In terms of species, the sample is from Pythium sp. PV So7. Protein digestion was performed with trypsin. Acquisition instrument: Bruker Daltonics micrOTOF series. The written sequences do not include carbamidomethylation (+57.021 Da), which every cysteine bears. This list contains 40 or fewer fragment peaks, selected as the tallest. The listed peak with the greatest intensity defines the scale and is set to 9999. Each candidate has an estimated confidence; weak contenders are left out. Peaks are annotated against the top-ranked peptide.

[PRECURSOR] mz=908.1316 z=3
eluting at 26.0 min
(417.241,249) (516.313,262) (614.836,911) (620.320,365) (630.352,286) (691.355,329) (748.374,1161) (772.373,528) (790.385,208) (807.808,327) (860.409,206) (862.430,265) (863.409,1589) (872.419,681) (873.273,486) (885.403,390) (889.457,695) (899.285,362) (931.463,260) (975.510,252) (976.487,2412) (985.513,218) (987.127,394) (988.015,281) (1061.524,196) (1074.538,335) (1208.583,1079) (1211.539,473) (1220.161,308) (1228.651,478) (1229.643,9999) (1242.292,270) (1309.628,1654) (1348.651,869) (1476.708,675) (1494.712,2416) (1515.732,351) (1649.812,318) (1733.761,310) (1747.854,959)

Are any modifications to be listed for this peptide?
No, none to report.

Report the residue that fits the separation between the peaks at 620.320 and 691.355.
Between the peaks lies a gap of 71.035, matching alanine (A), for which the residue mass is 71.037.

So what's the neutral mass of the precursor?
Neutral mass: 2721.373 Da; formula: (m/z − 1.00728) × 3.

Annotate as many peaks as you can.
mz,ion
620.320,y6
691.355,y7
748.374,y8
862.430,y9
975.510,y10
1228.651,y13
614.836,y13^2
516.313,b5
630.352,b6
790.385,b7
889.457,b8
1061.524,b10
1208.583,b11
1309.628,b12
1494.712,b14
1747.854,b17
772.373,b7-18
872.419,b8-17
1348.651,b13-18
1476.708,b14-18

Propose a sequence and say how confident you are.
LVGFVNCVDGFTGQPGVINGASDTIGK - confident

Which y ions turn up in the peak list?
y6, y7, y8, y9, y10 and y13.